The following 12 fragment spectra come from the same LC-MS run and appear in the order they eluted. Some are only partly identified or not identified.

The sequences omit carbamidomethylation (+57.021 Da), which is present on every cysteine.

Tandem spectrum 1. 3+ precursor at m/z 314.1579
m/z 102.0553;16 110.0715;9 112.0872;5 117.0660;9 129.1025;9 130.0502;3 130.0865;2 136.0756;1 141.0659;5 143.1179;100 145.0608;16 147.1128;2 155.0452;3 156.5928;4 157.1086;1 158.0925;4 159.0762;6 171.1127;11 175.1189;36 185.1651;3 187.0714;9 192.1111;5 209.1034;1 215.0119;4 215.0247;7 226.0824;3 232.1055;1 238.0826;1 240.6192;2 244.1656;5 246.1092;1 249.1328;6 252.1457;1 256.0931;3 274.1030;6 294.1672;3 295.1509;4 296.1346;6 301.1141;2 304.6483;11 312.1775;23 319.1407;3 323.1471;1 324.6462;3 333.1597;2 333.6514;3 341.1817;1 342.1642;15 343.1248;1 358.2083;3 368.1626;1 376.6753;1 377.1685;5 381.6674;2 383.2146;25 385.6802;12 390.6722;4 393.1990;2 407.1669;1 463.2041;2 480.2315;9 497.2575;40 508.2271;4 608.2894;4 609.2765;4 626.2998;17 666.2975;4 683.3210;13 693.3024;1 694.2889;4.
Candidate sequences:
  GLSGENAHR: 0.99
Matched peaks:
- 102.0553: imm. E
- 110.0715: imm. H
- 112.0872: imm. R-NH3
- 117.0660: SG-CO internal
- 143.1179: a2
- 145.0608: SG internal
- 156.5928: y2²⁺
- 157.1086: y1-H2O
- 158.0925: y1-NH3
- 159.0762: GE-CO internal
- 171.1127: b2
- 175.1189: y1
- 187.0714: GE internal
- 192.1111: y3²⁺
- 209.1034: AH internal
- 240.6192: y4-NH3²⁺
- 249.1328: y4²⁺
- 256.0931: SGE-H2O internal
- 274.1030: SGE internal
- 294.1672: y2-H2O
- 295.1509: y2-NH3
- 301.1141: GEN internal
- 304.6483: y5-H2O²⁺
- 312.1775: y2
- 323.1471: NAH internal
- 333.1597: y6-H2O²⁺
- 333.6514: y6-NH3²⁺
- 342.1642: y6²⁺
- 376.6753: y7-H2O²⁺
- 377.1685: y7-NH3²⁺
- 383.2146: y3
- 385.6802: y7²⁺
- 480.2315: y4-NH3
- 497.2575: y4
- 608.2894: y5-H2O
- 609.2765: y5-NH3
- 626.2998: y5
- 666.2975: y6-NH3
- 683.3210: y6

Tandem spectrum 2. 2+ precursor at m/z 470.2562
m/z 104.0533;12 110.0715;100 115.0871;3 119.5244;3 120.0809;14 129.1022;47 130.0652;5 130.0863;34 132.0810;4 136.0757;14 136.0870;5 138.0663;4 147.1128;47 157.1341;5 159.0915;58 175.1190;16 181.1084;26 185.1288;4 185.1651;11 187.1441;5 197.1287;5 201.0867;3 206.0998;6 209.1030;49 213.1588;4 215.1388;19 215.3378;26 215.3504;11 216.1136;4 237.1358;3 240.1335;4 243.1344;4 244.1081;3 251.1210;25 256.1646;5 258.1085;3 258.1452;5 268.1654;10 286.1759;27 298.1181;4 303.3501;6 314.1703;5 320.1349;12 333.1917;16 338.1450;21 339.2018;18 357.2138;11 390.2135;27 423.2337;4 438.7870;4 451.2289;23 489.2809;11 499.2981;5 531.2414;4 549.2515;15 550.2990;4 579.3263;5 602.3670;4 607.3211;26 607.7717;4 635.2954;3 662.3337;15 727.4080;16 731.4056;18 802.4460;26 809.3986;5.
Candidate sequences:
  HAELVGWK: 0.99
Matched peaks:
- 110.0715: imm. H
- 129.1022: y1-H2O
- 130.0863: y1-NH3
- 147.1128: y1
- 159.0915: imm. W
- 181.1084: a2
- 185.1651: LV-CO internal
- 201.0867: AE internal
- 209.1030: b2
- 213.1588: LV internal
- 215.1388: EL-CO internal
- 216.1136: GW-CO internal
- 243.1344: EL internal
- 244.1081: GW internal
- 314.1703: AEL internal
- 320.1349: b3-H2O
- 333.1917: y2
- 338.1450: b3
- 390.2135: y3
- 423.2337: a4
- 451.2289: b4
- 489.2809: y4
- 550.2990: b5
- 579.3263: a6
- 602.3670: y5
- 607.3211: b6
- 731.4056: y6
- 802.4460: y7

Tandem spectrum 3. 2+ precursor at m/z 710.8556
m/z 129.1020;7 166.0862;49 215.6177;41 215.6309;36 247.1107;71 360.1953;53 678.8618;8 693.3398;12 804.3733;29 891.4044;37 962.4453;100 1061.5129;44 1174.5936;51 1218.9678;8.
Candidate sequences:
  VM[Oxidation]IVASGCAAAQAR: 0.45
  VM[Oxidation]LVASGCAAAQAR: 0.45
Leucine and isoleucine cannot be told apart here.
Matched peaks for the first candidate:
- 247.1107: b2
- 360.1953: b3
- 804.3733: y8
- 891.4044: y9
- 962.4453: y10
- 1061.5129: y11
- 1174.5936: y12

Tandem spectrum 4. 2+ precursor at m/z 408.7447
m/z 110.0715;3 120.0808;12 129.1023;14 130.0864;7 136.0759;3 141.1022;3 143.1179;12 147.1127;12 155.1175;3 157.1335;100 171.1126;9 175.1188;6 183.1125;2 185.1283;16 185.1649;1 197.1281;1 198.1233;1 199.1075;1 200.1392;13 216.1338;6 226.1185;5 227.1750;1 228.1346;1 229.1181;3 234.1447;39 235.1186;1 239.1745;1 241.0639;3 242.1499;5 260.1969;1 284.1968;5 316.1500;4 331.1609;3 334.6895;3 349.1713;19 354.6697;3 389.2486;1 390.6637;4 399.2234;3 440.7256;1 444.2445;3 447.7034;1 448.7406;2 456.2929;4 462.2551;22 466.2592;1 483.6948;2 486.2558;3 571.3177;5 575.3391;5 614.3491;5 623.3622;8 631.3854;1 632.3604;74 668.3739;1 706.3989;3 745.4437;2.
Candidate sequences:
  AIGILDSK: 0.99
Matched peaks:
- 129.1023: y1-H2O
- 130.0864: y1-NH3
- 143.1179: IG-CO internal
- 147.1127: y1
- 157.1335: a2
- 171.1126: IG internal
- 185.1283: b2
- 216.1338: y2-H2O
- 227.1750: IL internal
- 229.1181: LD internal
- 234.1447: y2
- 242.1499: b3
- 284.1968: IGI internal
- 316.1500: LDS internal
- 331.1609: y3-H2O
- 349.1713: y3
- 399.2234: GILD internal
- 444.2445: y4-H2O
- 462.2551: y4
- 575.3391: y5
- 614.3491: y6-H2O
- 632.3604: y6
- 745.4437: y7

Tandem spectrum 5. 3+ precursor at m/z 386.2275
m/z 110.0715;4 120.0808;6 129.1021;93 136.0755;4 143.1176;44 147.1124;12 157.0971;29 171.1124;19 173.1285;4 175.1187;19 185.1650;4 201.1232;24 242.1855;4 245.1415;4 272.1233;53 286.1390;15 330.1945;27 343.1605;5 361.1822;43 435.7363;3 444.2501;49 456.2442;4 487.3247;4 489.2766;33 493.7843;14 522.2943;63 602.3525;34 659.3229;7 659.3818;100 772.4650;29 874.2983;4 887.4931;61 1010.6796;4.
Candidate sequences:
  LGVDLGLKGER: 0.99
Matched peaks:
- 129.1021: GV-CO internal
- 143.1176: a2
- 157.0971: GV internal
- 171.1124: b2
- 175.1187: y1
- 242.1855: a3
- 245.1415: y4²⁺
- 272.1233: GVD internal
- 286.1390: DLG internal
- 330.1945: y6²⁺
- 361.1822: y3
- 435.7363: y8-NH3²⁺
- 444.2501: y8²⁺
- 489.2766: y4
- 493.7843: y9²⁺
- 522.2943: y10²⁺
- 659.3818: y6
- 772.4650: y7
- 887.4931: y8

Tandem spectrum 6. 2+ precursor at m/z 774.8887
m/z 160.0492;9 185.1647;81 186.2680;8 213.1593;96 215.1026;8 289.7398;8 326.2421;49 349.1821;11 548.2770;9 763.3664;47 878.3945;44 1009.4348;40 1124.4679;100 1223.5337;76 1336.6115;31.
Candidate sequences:
  VLIVDMDSQAQSSR: 0.99
Matched peaks:
- 185.1647: a2
- 213.1593: b2
- 215.1026: VD internal
- 326.2421: b3
- 349.1821: y3
- 548.2770: y5
- 763.3664: y7
- 878.3945: y8
- 1009.4348: y9
- 1124.4679: y10
- 1223.5337: y11
- 1336.6115: y12

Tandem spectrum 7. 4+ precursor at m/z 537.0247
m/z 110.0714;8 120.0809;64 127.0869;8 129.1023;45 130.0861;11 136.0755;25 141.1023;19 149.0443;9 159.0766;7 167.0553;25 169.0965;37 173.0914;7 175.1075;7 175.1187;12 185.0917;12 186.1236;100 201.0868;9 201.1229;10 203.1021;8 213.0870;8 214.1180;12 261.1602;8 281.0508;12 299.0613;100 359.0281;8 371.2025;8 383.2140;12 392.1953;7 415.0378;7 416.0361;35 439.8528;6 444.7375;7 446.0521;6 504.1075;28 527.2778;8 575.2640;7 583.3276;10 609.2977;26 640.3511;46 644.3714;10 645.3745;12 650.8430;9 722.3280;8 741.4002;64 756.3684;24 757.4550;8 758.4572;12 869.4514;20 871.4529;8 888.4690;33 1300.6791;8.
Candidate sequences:
  NVETADSKPAMLFTGSIHAR: 0.90
Matched peaks:
- 110.0714: imm. H
- 120.0809: imm. F
- 141.1023: PA-CO internal
- 159.0766: TG internal
- 169.0965: PA internal
- 173.0914: TA internal
- 175.1187: y1
- 186.1236: a2
- 201.1229: SI internal
- 214.1180: b2
- 261.1602: LF internal
- 371.2025: y7²⁺
- 383.2140: y3
- 444.7375: y8²⁺
- 583.3276: y5
- 640.3511: y6
- 650.8430: y12²⁺
- 741.4002: y7
- 888.4690: y8
- 1300.6791: y12

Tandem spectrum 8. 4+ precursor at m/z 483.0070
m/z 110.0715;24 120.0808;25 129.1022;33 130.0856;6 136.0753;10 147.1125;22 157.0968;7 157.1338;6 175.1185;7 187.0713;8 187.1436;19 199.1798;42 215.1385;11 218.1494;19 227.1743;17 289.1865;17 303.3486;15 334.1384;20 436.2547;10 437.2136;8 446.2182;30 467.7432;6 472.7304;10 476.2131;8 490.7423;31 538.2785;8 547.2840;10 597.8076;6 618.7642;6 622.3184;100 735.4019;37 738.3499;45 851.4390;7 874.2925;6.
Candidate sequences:
  HKVDSPSGTALTLGEFAAK: 0.90
Matched peaks:
- 110.0715: imm. H
- 120.0808: imm. F
- 129.1022: y1-H2O
- 130.0856: y1-NH3
- 147.1125: y1
- 187.0713: GE internal
- 187.1436: LT-CO internal
- 215.1385: LT internal
- 218.1494: y2
- 289.1865: y3
- 334.1384: GEF internal
- 436.2547: y4
- 446.2182: b9-H2O²⁺
- 490.7423: b10²⁺
- 538.2785: b11-H2O²⁺
- 547.2840: b11²⁺
- 597.8076: b12²⁺
- 622.3184: y6
- 735.4019: y7

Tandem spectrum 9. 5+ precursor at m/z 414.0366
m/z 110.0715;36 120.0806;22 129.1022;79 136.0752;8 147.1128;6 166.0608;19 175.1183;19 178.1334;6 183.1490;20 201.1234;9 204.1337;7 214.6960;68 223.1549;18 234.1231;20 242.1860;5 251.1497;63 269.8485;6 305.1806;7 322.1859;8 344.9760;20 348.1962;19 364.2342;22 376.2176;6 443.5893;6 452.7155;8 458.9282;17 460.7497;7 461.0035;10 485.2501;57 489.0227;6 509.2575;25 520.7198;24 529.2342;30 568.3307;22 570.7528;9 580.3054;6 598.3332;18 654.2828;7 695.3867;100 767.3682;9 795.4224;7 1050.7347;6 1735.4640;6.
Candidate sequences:
  LLHITDTHAQLKPIYFR: 0.90
  LHLITDTHAQLKPIYFR: 0.10
The peaks leave doubt about the order of one residue pair.
Matched peaks for the first candidate:
- 110.0715: imm. H
- 120.0806: imm. F
- 136.0752: imm. Y
- 175.1183: y1
- 322.1859: y2
- 348.1962: y5²⁺
- 364.2342: b3
- 485.2501: y3
- 568.3307: y9²⁺
- 598.3332: y4
- 695.3867: y5
- 795.4224: y13²⁺

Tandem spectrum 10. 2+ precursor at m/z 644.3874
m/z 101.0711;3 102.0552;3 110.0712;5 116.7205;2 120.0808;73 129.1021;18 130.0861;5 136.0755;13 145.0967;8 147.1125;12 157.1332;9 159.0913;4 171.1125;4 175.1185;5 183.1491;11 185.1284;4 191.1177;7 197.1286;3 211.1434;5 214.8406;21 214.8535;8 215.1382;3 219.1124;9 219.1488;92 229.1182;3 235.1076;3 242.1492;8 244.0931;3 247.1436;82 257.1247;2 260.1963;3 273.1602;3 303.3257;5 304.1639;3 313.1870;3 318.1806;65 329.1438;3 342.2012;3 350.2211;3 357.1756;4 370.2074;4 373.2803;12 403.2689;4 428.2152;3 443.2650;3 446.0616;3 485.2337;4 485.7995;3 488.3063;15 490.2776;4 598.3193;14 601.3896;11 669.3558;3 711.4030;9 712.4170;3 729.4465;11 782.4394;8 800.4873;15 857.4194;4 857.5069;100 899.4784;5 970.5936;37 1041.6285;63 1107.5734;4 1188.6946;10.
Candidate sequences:
  VFALGAQLDLLK: 0.99
Matched peaks:
- 101.0711: imm. Q
- 120.0808: imm. F
- 129.1021: y1-H2O
- 130.0861: y1-NH3
- 147.1125: y1
- 157.1332: AL-CO internal
- 171.1125: LG internal
- 185.1284: AL internal
- 191.1177: FA-CO internal
- 219.1124: FA internal
- 219.1488: a2
- 229.1182: LD internal
- 242.1492: QL internal
- 247.1436: b2
- 257.1247: GAQ internal
- 260.1963: y2
- 313.1870: AQL internal
- 318.1806: b3
- 342.2012: LDL internal
- 357.1756: QLD internal
- 370.2074: LGAQ internal
- 373.2803: y3
- 428.2152: AQLD internal
- 485.7995: y9²⁺
- 488.3063: y4
- 601.3896: y5
- 712.4170: y6-NH3
- 729.4465: y6
- 800.4873: y7
- 857.5069: y8
- 970.5936: y9
- 1041.6285: y10
- 1188.6946: y11

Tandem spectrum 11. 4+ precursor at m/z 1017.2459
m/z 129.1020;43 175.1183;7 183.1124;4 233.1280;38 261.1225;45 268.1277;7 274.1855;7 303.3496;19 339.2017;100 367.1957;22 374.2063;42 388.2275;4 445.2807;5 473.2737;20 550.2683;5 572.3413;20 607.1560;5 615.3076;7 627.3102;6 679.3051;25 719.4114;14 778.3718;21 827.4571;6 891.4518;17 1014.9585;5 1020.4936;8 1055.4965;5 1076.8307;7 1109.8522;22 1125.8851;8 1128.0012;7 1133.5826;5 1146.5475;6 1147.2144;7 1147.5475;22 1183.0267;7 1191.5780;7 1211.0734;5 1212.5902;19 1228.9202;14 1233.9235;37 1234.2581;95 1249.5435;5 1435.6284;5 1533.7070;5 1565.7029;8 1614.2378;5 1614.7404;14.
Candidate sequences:
  [Gln->pyro-Glu]-QVGVPYIVVFLNKEDQLDDEDKEEM[Oxidation]LELVEM[Oxidation]EVR: 0.90
Matched peaks:
- 175.1183: y1
- 183.1124: a2
- 268.1277: b3
- 274.1855: y2
- 339.2017: a4
- 367.1957: b4
- 374.2063: PYI internal
- 473.2737: VPYI internal
- 550.2683: y4
- 572.3413: PYIVV internal
- 615.3076: y5-CH4SO
- 627.3102: b6
- 679.3051: y5
- 719.4114: PYIVVF internal
- 778.3718: y6
- 827.4571: y7-CH4SO
- 891.4518: y7
- 1020.4936: y8
- 1133.5826: y9
- 1147.2144: y28³⁺
- 1147.5475: y28³⁺ M+1
- 1183.0267: y19-NH3²⁺
- 1191.5780: b21-H2O²⁺
- 1233.9235: y30³⁺
- 1234.2581: y30³⁺ M+1
- 1614.2378: y26²⁺
- 1614.7404: y26²⁺ M+1

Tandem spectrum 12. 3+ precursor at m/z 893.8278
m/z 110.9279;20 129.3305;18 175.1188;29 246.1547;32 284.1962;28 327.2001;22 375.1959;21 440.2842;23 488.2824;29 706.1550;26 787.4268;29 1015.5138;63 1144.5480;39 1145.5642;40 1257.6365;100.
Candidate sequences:
  IGILGVGTVGASVANILENNADIIEAR: 0.90
Matched peaks:
- 175.1188: y1
- 246.1547: y2
- 284.1962: b3
- 327.2001: LGVG internal
- 375.1959: y3
- 488.2824: y4
- 787.4268: y7
- 1015.5138: y9
- 1144.5480: y10
- 1257.6365: y11

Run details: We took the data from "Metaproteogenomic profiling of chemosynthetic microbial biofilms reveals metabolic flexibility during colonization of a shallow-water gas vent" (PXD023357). Sample conditions: organism: microbial mat metagenome (Epsilon- and Gammaproteobacteria); material: filamentous microbial biofilm; setting: shallow-water marine gas vent, about 3 m depth; extract: total protein, Laemmli buffer and urea, in-gel trypsin digest; method: label-free nanoLC-MS/MS, C18, Q Exactive HF, data-dependent acquisition. Cleavage enzyme: trypsin.